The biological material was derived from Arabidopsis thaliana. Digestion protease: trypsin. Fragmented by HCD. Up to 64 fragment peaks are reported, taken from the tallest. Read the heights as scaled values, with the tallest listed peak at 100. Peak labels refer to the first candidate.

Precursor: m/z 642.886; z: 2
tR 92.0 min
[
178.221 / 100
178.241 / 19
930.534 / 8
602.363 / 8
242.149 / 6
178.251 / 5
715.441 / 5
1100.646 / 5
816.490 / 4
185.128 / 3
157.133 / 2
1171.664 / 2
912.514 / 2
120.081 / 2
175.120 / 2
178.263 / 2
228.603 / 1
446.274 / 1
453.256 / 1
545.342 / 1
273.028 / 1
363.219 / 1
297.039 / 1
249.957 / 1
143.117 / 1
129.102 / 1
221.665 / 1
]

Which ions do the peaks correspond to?
157.13 a2; 175.12 y1; 185.13 b2; 242.15 b3; 446.27 y4; 545.34 y5; 602.36 y6; 715.44 y7; 816.49 y8; 912.51 y9-H2O; 930.53 y9; 1100.65 y11; 1171.66 y12

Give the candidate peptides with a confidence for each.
{"IAGLNTLGVSLAR": "99%"}

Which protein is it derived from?
Germin-like protein subfamily 2 member 4 (GLP10, Q9M263), residues 84 to 96.

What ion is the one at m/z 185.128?
m/z: 185.128 | Ion: b2 | Description: the first 2 residues (IA), charge 1+